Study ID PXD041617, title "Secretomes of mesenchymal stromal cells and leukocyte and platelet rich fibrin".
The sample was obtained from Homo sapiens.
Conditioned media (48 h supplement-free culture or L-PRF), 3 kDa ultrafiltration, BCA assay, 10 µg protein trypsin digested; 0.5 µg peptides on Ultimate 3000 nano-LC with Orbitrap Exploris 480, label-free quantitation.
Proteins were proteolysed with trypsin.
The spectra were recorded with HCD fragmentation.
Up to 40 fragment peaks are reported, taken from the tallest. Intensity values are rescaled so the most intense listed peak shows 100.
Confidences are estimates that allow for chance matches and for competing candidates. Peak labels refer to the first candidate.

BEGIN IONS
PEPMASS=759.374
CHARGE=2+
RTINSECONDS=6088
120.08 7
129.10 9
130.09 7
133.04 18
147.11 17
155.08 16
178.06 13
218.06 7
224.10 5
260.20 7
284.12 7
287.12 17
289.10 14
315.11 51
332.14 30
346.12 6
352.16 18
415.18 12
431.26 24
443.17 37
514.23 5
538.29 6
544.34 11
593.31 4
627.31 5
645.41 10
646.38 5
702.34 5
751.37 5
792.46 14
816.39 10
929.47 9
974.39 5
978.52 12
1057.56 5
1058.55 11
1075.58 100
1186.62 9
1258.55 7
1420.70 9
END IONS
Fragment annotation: y(10) (1075.58) | b(3) (315.11) | b(4) (443.17) | y(4) (431.26) | Imm-C(cam) (133.04) | y(1) (147.11) | a(3) (287.12) | b(2) (155.08) | internal-C[Carbamidomethyl]Q (289.10) | y(7) (792.46) | a(4) (415.18) | y(9) (978.52) | y(10)-NH3 (1058.55) | y(5) (544.34) | y(11)-NH3 (1186.62) | y(1)-H2O (129.10) | y(13) (1420.70) | y(1)-NH3 (130.09) | y(2) (260.20) | internal-GC[Carbamidomethyl] (218.06) | internal-PGE (284.12) | b(12) (1258.55) | Imm-F (120.08) | internal-GC[Carbamidomethyl]Q (346.12) | y(10)^2+ (538.29) | y(13)-NH3^2+ (702.34) | y(10)-H2O (1057.56) | b(9) (974.39) | y(11)-H2O^2+ (593.31)
Best hit: PGC[Carbamidomethyl]QPGEFTLGNIK - almost certain
Elemental formula: C66H104N18O21S
Share of listed intensity explained: 80%
Cleavages seen: 10 of 13
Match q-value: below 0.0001
Taxon: Homo sapiens